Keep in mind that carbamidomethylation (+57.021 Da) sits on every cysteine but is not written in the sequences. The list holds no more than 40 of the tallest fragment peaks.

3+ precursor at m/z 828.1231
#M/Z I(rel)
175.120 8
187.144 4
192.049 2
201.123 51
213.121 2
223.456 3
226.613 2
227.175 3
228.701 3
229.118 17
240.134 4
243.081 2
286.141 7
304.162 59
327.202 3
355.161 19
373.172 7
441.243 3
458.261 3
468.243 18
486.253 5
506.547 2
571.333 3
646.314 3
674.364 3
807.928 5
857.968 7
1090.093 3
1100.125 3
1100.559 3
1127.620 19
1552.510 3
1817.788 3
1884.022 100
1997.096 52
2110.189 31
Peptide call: DLGSLLGIVKERTPLTEQLDER, very likely, 90%
Modified residues: none
Explained intensity: 88%
Bonds covered: 9 of 21
Protein's organism: Nitrososphaera viennensis
Peak labels: 175.120 -> y1 | 201.123 -> a2 | 227.175 -> internal-LL | 229.118 -> b2 | 286.141 -> b3 | 304.162 -> y2 | 355.161 -> b4-H2O | 373.172 -> b4 | 458.261 -> a5 | 468.243 -> b5-H2O | 486.253 -> b5 | 807.928 -> y13++ | 1090.093 -> b20++ | 1100.559 -> y9 | 1127.620 -> y20++ | 1884.022 -> y16 | 1997.096 -> y17 | 2110.189 -> y18

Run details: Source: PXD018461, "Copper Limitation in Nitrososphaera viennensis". The material is from Nitrososphaera viennensis EN76. Recorded for this sample: strain: EN76; material: cells; treatment: copper limitation (TETA chelator); time: 13 days; extract: TRIzol protein extract. Cleaved with trypsin. Instrument = Q Exactive Plus. Fragment m/z values are singly charged equivalents where a charge could be assigned, and as recorded otherwise.